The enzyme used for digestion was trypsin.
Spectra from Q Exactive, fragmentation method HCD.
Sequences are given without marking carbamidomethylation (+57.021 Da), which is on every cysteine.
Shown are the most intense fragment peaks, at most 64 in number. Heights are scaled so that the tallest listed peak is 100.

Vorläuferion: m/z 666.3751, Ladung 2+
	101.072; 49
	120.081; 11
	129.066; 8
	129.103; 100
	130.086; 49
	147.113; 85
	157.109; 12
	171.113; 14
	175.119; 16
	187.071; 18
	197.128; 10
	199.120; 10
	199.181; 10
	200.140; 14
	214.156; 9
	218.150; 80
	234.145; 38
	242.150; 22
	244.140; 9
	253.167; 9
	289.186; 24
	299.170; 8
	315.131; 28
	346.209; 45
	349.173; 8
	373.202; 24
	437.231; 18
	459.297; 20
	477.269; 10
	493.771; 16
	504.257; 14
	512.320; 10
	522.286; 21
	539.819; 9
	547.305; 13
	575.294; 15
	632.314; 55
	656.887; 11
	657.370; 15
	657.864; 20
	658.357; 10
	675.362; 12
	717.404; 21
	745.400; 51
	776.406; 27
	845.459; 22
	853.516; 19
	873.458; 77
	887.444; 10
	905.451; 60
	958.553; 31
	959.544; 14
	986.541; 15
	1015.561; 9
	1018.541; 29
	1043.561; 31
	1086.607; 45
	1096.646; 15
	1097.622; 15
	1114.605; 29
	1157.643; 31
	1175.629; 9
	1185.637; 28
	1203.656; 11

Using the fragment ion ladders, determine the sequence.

Since the precursor at m/z 666.3751 has charge 2+, its neutral mass is 1330.736 Da.

The y ions, taken from the C-terminus, build up from water plus a proton (19.018):
y1 147.113: +128.095 = K
y2 218.150: +71.037 = A
y3 289.186: +71.036 = A
y4 346.209: +57.023 = G
y5 459.297: +113.088 = L/I
y 1175.629: +716.332 = a stretch of undetermined residues
From the last y ion to the whole peptide (MH+): 156.11 = R

Series: b; read from: N-terminus; start: a proton (1.007):
b2 244.140: +243.133 = maybe D + K, or R + S; order not shown
b4 504.257: +260.117 = maybe L/I + M(+15.99), or P + Y; order not shown
b5 575.294: +71.037 = A
b6 632.314: +57.020 = G
b7 745.400: +113.086 = L/I
b8 873.458: +128.058 = Q
b9 986.541: +113.083 = L/I
b10 1043.561: +57.020 = G
b11 1114.605: +71.044 = A
b12 1185.637: +71.032 = A
The last b ion falls 128.10 short of MH+ minus water, which corresponds to K

The complement of y 1175.629 lies 87.02 from b 244.140: S

Reading, N- to C-terminus: RS[260.117 Da]AGLQLGAAK (unresolved stretches are given as masses). L = Leu or Ile.

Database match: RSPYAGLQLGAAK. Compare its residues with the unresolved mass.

- PY: calculated 260.116, observed 260.117
Peptide mass: 1330.736 Da (calculated).

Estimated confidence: almost certain, 99%
Assignments: 101.072 is immonium Q, 129.066 is int(AG), 129.103 is y1-H2O, 130.086 is y1-NH3, 147.113 is y1, 171.113 is int(GL), 200.140 is y2-H2O, 214.156 is int(LQ-CO), 218.150 is y2, 242.150 is int(LQ), 244.140 is b2, 289.186 is y3, 299.170 is int(GLQ), 346.209 is y4, 373.202 is b7++, 437.231 is b8++, 459.297 is y5, 493.771 is b9++, 504.257 is b4, 522.286 is b10++, 575.294 is b5, 632.314 is b6, 657.370 is precursor-H2O++, 657.864 is precursor-NH3++, 717.404 is a7, 745.400 is b7, 845.459 is a8, 873.458 is b8, 958.553 is a9, 986.541 is b9, 1043.561 is b10, 1086.607 is a11, 1114.605 is b11, 1157.643 is y12-H2O, 1175.629 is y12, 1185.637 is b12